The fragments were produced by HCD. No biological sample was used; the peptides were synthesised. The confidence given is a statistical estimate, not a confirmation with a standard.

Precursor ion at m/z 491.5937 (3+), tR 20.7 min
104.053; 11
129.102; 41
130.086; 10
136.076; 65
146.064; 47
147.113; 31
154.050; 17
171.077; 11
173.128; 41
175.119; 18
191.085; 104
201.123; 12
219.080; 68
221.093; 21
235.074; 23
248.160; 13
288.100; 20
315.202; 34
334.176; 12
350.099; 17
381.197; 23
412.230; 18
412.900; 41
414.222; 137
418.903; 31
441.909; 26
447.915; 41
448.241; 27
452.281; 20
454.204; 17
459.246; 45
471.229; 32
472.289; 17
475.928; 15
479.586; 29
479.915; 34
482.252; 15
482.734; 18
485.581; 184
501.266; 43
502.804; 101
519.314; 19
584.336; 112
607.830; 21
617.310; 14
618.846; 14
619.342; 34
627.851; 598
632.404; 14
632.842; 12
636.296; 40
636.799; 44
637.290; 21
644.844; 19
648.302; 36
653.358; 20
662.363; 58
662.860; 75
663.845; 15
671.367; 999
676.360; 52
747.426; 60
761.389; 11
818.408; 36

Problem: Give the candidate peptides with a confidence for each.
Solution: MSSYTFKRPVTR
Est. probability: 0.99
Alternatives: -

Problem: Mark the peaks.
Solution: 175.119 y1, 472.289 y4, 452.281 y7²⁺, 502.804 y8²⁺, 584.336 y9²⁺, 627.851 y10²⁺, 418.903 y10³⁺, 671.367 y11²⁺, 447.915 y11³⁺, 219.080 b2, 618.846 y10-H2O²⁺, 619.342 y10-NH3²⁺, 662.363 y11-H2O²⁺, 662.860 y11-NH3²⁺, 288.100 b3-H2O, 191.085 a2, 173.128 VT-CO internal, 201.123 VT internal, 104.053 imm M, 136.076 imm Y